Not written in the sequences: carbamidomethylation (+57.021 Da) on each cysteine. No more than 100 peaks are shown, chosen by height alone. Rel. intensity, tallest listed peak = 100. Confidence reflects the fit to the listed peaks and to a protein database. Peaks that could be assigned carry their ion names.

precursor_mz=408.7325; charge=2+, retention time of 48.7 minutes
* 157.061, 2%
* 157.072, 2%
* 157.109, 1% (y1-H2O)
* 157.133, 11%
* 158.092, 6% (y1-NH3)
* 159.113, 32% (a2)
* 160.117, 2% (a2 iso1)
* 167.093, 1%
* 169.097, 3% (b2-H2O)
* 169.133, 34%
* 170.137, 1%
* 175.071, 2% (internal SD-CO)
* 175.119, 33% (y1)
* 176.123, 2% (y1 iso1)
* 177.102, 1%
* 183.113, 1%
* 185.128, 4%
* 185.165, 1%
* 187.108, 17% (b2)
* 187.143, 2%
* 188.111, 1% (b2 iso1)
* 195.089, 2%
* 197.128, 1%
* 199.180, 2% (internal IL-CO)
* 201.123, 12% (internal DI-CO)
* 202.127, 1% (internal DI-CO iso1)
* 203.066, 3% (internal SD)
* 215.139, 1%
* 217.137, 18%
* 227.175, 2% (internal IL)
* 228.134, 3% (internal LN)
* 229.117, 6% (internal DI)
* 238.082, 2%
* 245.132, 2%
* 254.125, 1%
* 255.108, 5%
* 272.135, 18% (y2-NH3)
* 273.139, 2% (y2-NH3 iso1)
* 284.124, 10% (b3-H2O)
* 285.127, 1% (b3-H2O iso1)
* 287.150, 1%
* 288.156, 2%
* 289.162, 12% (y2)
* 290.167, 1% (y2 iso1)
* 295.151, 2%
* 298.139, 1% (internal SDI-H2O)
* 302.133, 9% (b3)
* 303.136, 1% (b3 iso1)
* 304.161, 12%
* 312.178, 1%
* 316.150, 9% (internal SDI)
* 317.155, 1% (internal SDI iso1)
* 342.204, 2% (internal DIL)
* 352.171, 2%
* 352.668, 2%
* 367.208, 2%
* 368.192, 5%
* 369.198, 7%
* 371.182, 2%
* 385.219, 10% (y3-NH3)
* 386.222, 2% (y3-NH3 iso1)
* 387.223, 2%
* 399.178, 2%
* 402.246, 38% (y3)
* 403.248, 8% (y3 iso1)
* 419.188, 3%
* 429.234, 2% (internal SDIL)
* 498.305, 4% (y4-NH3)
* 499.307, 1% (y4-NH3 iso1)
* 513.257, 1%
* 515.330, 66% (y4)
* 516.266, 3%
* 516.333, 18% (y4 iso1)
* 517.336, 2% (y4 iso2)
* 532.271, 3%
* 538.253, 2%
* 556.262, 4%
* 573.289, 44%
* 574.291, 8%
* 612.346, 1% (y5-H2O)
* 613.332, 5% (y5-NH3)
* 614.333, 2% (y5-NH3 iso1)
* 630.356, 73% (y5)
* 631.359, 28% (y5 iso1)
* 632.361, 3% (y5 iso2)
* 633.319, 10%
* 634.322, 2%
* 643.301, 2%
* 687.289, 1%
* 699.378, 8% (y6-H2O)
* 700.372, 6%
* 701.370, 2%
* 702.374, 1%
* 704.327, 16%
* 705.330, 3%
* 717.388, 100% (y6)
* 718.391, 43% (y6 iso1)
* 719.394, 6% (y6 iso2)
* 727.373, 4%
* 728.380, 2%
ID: VSDILNR
Estimated probability: 99%
Mass error: +0.4 ppm
Backbone bonds with an ion: 6 of 6
Source protein: Universal stress protein family protein (SPO3527, Q5LMN6)
Location: 229-235
Organism: Ruegeria pomeroyi
Order not fixed by the main ion series: none

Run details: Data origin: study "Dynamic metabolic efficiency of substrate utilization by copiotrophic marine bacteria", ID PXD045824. The study covers Alteromonas macleodii and Ruegeria pomeroyi DSS-3. The digestion used trypsin. The spectra were recorded on Orbitrap Fusion.